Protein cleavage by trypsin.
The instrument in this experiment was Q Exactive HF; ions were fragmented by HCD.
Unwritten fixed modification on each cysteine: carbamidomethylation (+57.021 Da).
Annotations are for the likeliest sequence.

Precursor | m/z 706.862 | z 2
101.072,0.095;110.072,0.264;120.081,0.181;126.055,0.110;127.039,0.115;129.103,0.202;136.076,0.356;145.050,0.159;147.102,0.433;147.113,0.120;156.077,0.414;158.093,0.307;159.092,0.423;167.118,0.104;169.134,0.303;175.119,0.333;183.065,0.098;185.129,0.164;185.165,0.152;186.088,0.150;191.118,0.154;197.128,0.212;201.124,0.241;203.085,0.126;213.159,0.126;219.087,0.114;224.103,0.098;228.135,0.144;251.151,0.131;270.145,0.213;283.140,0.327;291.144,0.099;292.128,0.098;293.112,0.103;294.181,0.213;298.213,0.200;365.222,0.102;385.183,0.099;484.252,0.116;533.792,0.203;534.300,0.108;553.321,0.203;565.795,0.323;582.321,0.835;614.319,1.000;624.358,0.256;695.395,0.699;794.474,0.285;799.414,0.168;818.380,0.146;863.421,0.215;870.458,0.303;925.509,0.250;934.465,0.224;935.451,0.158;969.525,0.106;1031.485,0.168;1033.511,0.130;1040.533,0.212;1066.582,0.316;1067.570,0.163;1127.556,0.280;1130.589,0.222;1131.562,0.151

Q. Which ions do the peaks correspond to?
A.
614.319,y11++
582.321,y11-CH4SO++
159.092,Imm-W
175.119,y1
283.140,b3
565.795,y10++
1066.582,y10-CH4SO
158.093,a2
870.458,y8-CH4SO
934.465,y8
1130.589,y10
863.421,y7
294.181,internal PPV
533.792,y10-CH4SO++
186.088,b2
228.135,internal VAG
1033.511,y9
969.525,y9-CH4SO
365.222,internal APPV

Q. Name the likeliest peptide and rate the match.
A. NAPPVAGNIM[+15.9949]WAR, confident

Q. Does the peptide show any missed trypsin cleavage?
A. No missed cleavages.